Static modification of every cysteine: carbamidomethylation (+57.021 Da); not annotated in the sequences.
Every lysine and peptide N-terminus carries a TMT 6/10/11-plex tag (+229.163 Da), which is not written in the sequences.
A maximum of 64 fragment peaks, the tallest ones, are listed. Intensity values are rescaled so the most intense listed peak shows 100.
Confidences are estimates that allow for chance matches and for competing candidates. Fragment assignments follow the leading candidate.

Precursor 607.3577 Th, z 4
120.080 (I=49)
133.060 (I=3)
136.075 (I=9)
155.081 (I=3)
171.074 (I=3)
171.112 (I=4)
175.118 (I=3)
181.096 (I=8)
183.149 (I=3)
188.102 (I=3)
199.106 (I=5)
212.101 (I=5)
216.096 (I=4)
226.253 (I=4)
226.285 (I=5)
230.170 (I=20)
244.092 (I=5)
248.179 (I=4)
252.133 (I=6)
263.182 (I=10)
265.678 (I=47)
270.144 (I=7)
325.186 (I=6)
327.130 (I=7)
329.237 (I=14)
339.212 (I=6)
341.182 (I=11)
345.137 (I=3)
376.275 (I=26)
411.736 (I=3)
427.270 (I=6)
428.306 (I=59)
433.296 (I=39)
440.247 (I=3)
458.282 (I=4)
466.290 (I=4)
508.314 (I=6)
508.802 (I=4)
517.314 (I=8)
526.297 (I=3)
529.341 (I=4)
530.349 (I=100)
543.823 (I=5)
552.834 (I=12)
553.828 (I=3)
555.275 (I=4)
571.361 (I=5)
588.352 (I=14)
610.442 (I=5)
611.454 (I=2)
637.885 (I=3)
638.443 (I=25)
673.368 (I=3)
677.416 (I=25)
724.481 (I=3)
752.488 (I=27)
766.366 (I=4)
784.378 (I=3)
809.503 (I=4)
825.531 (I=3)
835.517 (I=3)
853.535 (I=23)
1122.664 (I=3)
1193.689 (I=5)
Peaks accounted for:
y1: 376.275
y2: 433.296
y3: 530.349
y3++: 265.678
y4: 677.416
y4++: 339.212
b1: 329.237
b2: 428.306
b4: 638.443
b5: 752.488
b6: 853.535
b9: 1122.664
b6-H2O: 835.517
PG internal: 155.081
AV internal: 171.112
TP-H2O internal: 181.096
NT-CO internal: 188.102
TP internal: 199.106
NT internal: 216.096
DQ internal: 244.092
PTA-H2O internal: 252.133
PTA internal: 270.144
PIN internal: 325.186
DQT-H2O internal: 327.130
PTAA internal: 341.182
DQT internal: 345.137
PTAAV internal: 440.247
PTAAVD internal: 555.275
F immonium: 120.080
cleaved tag: 230.170
Sequence: VVPINTPTAAVDQTLFPGK, confident, 99%
Mods: only the fixed ones
Molecular formula: C106[13C]8H186N24[15N]2O31
Monoisotopic mass: 2425.3986 Da
Precursor mass error: +1.3 ppm
Backbone bonds with an ion: 10 of 18
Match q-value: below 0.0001
Source protein: tRNA (34-2'-O)-methyltransferase regulator WDR6 (WDR6, Q9NNW5)
Residues: 419-437
Neutral mass: 2425.402 Da
Residues the ladder does not order: P3-I4, P7-A9, A10-L15

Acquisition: Source species: Homo sapiens. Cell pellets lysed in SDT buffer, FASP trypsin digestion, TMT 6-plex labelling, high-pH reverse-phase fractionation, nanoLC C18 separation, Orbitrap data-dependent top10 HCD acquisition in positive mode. Sample details: strain: SaOS-2; material: osteosarcoma cells; tmt mix: MST4 overexpression and empty vector control, three replicates each. The proteins had been digested by trypsin. Instrument and fragmentation method: Orbitrap Fusion, HCD.